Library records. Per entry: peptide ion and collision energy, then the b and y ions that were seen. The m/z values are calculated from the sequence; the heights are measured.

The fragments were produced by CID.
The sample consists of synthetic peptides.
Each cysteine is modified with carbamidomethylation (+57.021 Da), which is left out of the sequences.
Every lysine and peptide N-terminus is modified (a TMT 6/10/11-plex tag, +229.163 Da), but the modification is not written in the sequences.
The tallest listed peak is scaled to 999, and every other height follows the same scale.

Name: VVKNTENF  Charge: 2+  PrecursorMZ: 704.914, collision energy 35
• 329.2386 — 120 (b1);
• 409.1718 — 10 (y3);
• 428.3070 — 70 (b2);
• 450.3076 — 60 (b4++);
• 500.8314 — 130 (b5++);
• 510.2195 — 10 (y4);
• 540.7980 — 30 (y7++);
• 565.3527 — 420 (b6++);
• 622.3741 — 999 (b7++);
• 785.5649 — 40 (b3);
• 899.6078 — 20 (b4);
• 981.5203 — 100 (y6);
• 1000.6555 — 20 (b5);
• 1080.5887 — 170 (y7);
• 1129.6981 — 30 (b6)

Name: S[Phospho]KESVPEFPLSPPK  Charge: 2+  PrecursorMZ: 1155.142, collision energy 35
• 376.2757 — 539 (y1);
• 397.1686 — 30 (b1);
• 473.3285 — 190 (y2);
• 507.8129 — 20 (y7++);
• 570.3813 — 899 (y3);
• 572.3342 — 40 (y8++);
• 620.8606 — 20 (y9++);
• 648.3361 — 30 (b7++);
• 657.4133 — 280 (y4);
• 670.3948 — 70 (y10++);
• 721.8703 — 40 (b8++);
• 754.4265 — 60 (b2);
• 770.4974 — 50 (y5);
• 778.4321 — 70 (y12++);
• 826.9387 — 70 (b10++);
• 867.5501 — 539 (y6);
• 870.4547 — 90 (b11++);
• 883.4691 — 110 (b3);
• 918.9811 — 50 (b12++);
• 957.0610 — 270 (y13++);
• 967.5074 — 999 (b13++);
• 970.5011 — 100 (b4);
• 1014.6185 — 320 (y7);
• 1069.5695 — 559 (b5);
• 1143.6611 — 30 (y8);
• 1166.6223 — 30 (b6);
• 1240.7139 — 949 (y9);
• 1295.6648 — 120 (b7);
• 1339.7823 — 130 (y10);
• 1426.8143 — 100 (y11);
• 1442.7333 — 190 (b8);
• 1539.7860 — 30 (b9);
• 1555.8569 — 90 (y12);
• 1652.8701 — 60 (b10);
• 1739.9021 — 30 (b11);
• 1836.9548 — 30 (b12);
• 1913.1149 — 20 (y13);
• 1934.0077 — 30 (b13)

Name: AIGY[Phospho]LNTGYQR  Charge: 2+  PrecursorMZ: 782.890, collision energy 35
• 301.2073 — 709 (b1);
• 303.1775 — 120 (y2);
• 414.2914 — 679 (b2);
• 466.2408 — 150 (y3);
• 471.3128 — 240 (b3);
• 523.2623 — 470 (y4);
• 624.3100 — 400 (y5);
• 632.7897 — 50 (y10++);
• 714.3425 — 310 (b4);
• 738.3529 — 250 (y6);
• 827.4266 — 270 (b5);
• 851.4370 — 230 (y7);
• 941.4695 — 509 (b6);
• 1042.5172 — 100 (b7);
• 1094.4667 — 180 (y8);
• 1099.5387 — 140 (b8);
• 1151.4882 — 999 (y9);
• 1262.6019 — 310 (b9);
• 1264.5721 — 679 (y10);
• 1390.6605 — 400 (b10)

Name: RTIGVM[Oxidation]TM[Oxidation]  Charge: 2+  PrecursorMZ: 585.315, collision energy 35
• 166.0532 — 12 (y1);
• 267.1009 — 268 (y2);
• 329.2159 — 37 (b4++);
• 378.7501 — 158 (b5++);
• 386.2713 — 207 (b1);
• 414.1363 — 195 (y3);
• 452.2678 — 512 (b6++);
• 487.3190 — 183 (b2);
• 502.7917 — 999 (b7++);
• 513.2047 — 171 (y4);
• 570.2262 — 317 (y5);
• 600.4031 — 244 (b3);
• 657.4245 — 61 (b4);
• 683.3102 — 134 (y6);
• 756.4929 — 378 (b5);
• 784.3579 — 37 (y7);
• 903.5283 — 158 (b6);
• 1004.5760 — 85 (b7)

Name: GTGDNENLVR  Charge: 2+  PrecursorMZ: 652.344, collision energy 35
• 274.1874 — 30 (y2);
• 287.1917 — 50 (b1);
• 315.6821 — 10 (y5++);
• 372.7036 — 20 (y6++);
• 387.2714 — 90 (y3);
• 388.2393 — 70 (b2);
• 430.2170 — 30 (y7++);
• 445.2608 — 40 (b3);
• 458.7278 — 30 (y8++);
• 501.3144 — 360 (y4);
• 509.2516 — 30 (y9++);
• 560.2878 — 999 (b4);
• 630.3569 — 999 (y5);
• 674.3307 — 80 (b5);
• 744.3999 — 689 (y6);
• 803.3733 — 260 (b6);
• 859.4268 — 40 (y7);
• 916.4483 — 90 (y8);
• 917.4162 — 290 (b7);
• 1017.4960 — 70 (y9);
• 1030.5002 — 240 (b8);
• 1129.5687 — 400 (b9)

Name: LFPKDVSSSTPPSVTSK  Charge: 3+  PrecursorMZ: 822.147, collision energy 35
• 343.2543 — 100 (b1);
• 376.2757 — 70 (y1);
• 424.2580 — 70 (y6++);
• 463.3078 — 160 (y2);
• 472.8203 — 919 (b4++);
• 490.3227 — 120 (b2);
• 523.3082 — 20 (y8++);
• 530.3338 — 609 (b5++);
• 564.3555 — 250 (y3);
• 579.8680 — 130 (b6++);
• 587.3754 — 20 (b3);
• 623.3840 — 80 (b7++);
• 663.4238 — 80 (y4);
• 666.9000 — 110 (b8++);
• 710.4160 — 190 (b9++);
• 750.4559 — 110 (y5);
• 760.9399 — 699 (b10++);
• 847.5087 — 270 (y6);
• 901.5087 — 70 (b13++);
• 939.5328 — 10 (y14++);
• 944.5614 — 999 (y7);
• 951.0428 — 60 (b14++);
• 988.0592 — 180 (y15++);
• 1001.5667 — 40 (b15++);
• 1045.6091 — 100 (y8);
• 1059.6603 — 30 (b5);
• 1061.5934 — 250 (y16++);
• 1132.6411 — 60 (y9);
• 1158.7288 — 20 (b6);
• 1219.6731 — 50 (y10);
• 1245.7607 — 20 (b7);
• 1306.7052 — 70 (y11);
• 1405.7736 — 160 (y12);
• 1419.8248 — 30 (b9);
• 1520.8724 — 180 (b10)